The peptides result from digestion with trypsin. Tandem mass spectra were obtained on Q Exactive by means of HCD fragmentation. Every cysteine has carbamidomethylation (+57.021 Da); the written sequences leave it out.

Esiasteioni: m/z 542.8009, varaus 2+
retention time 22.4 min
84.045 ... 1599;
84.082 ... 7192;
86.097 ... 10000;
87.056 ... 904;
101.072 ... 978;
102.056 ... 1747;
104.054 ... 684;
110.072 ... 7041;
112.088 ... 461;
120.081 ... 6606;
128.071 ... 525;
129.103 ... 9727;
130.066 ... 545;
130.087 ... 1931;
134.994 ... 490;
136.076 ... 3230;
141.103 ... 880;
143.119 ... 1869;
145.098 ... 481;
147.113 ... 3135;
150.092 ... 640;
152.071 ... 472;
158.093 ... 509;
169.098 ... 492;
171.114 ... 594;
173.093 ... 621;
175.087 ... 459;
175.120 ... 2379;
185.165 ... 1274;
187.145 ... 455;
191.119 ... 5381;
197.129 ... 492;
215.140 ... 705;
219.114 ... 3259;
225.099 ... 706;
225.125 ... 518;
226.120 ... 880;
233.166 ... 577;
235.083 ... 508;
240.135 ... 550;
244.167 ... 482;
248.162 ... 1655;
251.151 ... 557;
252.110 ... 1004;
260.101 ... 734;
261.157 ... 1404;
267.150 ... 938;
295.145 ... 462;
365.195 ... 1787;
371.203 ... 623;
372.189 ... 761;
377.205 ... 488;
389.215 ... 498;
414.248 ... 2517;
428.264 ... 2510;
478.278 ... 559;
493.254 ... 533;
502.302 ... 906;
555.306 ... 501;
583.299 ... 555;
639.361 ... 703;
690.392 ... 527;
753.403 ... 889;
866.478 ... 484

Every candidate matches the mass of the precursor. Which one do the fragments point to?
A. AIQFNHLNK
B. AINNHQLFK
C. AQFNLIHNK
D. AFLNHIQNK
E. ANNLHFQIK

Option D: AFLNHIQNK.

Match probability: 0.99
Marked peaks: Q-NH3 immonium (84.045); K-NH3 immonium (84.082); L/I immonium (86.097); N immonium (87.056); Q immonium (101.072); H immonium (110.072); F immonium (120.081); y1-H2O (129.103); y1-NH3 (130.087); y1 (147.113); a2 (191.119); b2 (219.114); internal-HI (251.151); internal-NH (252.110); y2 (261.157); internal-LNH (365.195); y3-H2O (371.203); y3-NH3 (372.189); y6++ (377.205); y3 (389.215); internal-LNHI (478.278); internal-NHIQ (493.254); y4 (502.302); a5 (555.306); b5 (583.299); y5 (639.361); y6 (753.403)